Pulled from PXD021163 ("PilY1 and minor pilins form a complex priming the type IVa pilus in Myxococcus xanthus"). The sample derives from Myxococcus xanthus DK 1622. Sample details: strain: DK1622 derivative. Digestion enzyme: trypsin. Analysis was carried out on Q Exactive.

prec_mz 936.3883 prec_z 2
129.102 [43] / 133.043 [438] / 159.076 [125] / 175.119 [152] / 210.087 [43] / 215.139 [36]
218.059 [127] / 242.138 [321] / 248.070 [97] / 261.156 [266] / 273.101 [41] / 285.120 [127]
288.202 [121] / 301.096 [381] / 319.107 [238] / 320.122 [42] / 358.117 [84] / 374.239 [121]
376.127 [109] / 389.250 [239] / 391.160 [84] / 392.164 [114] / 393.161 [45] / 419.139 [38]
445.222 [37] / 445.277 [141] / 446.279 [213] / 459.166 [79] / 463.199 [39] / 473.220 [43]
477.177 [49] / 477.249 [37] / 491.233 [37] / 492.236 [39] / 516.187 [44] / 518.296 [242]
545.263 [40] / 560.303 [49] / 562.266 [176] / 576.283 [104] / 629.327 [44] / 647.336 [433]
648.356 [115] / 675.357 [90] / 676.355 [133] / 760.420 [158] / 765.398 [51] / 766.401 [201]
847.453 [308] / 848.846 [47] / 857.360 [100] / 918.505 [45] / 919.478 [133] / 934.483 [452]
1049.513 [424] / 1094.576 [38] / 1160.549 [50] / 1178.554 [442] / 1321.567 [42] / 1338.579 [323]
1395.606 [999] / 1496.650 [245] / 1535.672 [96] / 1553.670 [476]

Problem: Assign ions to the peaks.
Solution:
- 175.12: y1+
- 288.20: y2+
- 389.25: y3+
- 518.30: y4+
- 647.34: y5+
- 760.42: y6+
- 847.45: y7+
- 934.48: y8+
- 1049.51: y9+
- 1178.55: y10+
- 1338.58: y11+
- 1395.61: y12+
- 1496.65: y13+
- 1553.67: y14+
- 857.36: y15++
- 159.08: b2+
- 319.11: b3+
- 376.13: b4+
- 477.18: b5+
- 629.33: y5-H2O+
- 1160.55: y10-H2O+
- 1321.57: y11-NH3+
- 1535.67: y14-H2O+
- 848.85: y15-NH3++
- 301.10: b3-H2O+
- 358.12: b4-H2O+
- 459.17: b5-H2O+
- 516.19: b6-H2O+
- 215.14: int TL
- 218.06: int C[+57.0215]G
- 248.07: int SC[+57.0215]
- 419.14: int EDSS
- 133.04: immonium C(cam)

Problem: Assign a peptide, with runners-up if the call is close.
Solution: ASC[+57.0215]GTGC[+57.0215]EDSSIEETLR
Confidence: 99%

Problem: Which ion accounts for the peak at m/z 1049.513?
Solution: The peak at m/z 1049.513 comes from y9+, that is, the last 9 residues (DSSIEETLR), charge 1+.

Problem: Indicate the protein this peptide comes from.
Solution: Lipoprotein (MXAN_6418, Q1CYI1), residues 110 to 126.

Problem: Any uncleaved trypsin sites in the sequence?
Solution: No, none.